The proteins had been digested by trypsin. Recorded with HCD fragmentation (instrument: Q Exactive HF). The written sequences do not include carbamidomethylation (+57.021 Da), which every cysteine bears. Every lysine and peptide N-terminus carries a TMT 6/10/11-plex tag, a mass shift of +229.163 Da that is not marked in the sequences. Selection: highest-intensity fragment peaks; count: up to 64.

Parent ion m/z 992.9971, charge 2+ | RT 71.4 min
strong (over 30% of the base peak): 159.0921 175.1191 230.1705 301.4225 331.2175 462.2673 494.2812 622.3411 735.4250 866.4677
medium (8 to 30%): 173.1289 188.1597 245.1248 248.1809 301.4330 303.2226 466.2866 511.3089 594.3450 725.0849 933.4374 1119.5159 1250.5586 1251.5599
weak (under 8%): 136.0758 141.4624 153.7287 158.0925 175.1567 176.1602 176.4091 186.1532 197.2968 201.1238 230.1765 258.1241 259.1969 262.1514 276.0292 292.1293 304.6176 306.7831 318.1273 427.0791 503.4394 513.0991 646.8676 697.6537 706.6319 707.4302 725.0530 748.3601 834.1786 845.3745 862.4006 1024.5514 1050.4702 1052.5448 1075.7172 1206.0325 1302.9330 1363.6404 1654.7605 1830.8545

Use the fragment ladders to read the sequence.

With m/z 992.9971 and charge 2+, the precursor has a neutral mass of 1983.980 Da.

y series, read from the C-terminus, starting from water plus a proton (19.018):
y1 175.1191: +156.1013 = R
y2 262.1514: +87.0323 = S
y4 462.2673: +200.1159 = a gap that fits L/I + S, or T + V (order open)
y ion 748.3601: +286.0928 = a gap (residues unknown)
y ion 862.4006: +114.0405 = N
y ion 933.4374: +71.0368 = A
y ion 1119.5159: +186.0785 = W
y ion 1250.5586: +131.0427 = M
y ion 1363.6404: +113.0818 = L/I
y ion 1654.7605: +291.1201 = a gap that fits Q + Y (order open)
Taking the last y ion from MH+ leaves 330.23 = T with the terminal +229.16

b series, reading in from the N-terminus, initial value a proton (1.007):
b1 331.2175: +330.2102 = T with the terminal +229.16
b2 494.2812: +163.0637 = Y
b3 622.3411: +128.0599 = Q
b4 735.4250: +113.0839 = L/I
b5 866.4677: +131.0427 = M
b6 1052.5448: +186.0771 = W

So far the sequence reads TYQLMWAN[286.0928 Da][200.1159 Da]SR, with masses in place of the unread parts. Any L could be I.

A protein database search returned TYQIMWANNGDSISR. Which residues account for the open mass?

NGD accounts for the 286.0928 gap (calc. 286.091).
SI accounts for the 200.1159 gap (calc. 200.116).
Whole peptide: calculated 1983.968 Da, measured 1983.980.

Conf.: 99%
Ions assigned: {"136.0758": "Imm-Y", "158.0925": "y1-NH3", "159.0921": "Imm-W", "173.1289": "int(SI-CO)", "175.1191": "y1", "201.1238": "int(SI)", "230.1705": "intact tag", "245.1248": "y2-NH3", "258.1241": "int(WA)", "262.1514": "y2", "292.1293": "int(YQ)", "303.2226": "a1", "318.1273": "int(MW)", "331.2175": "b1", "462.2673": "y4", "466.2866": "a2", "494.2812": "b2", "594.3450": "a3", "622.3411": "b3", "707.4302": "a4", "735.4250": "b4", "748.3601": "y7", "845.3745": "y8-NH3", "862.4006": "y8", "866.4677": "b5", "933.4374": "y9", "1024.5514": "a6", "1052.5448": "b6", "1119.5159": "y10", "1250.5586": "y11", "1363.6404": "y12", "1654.7605": "y14"}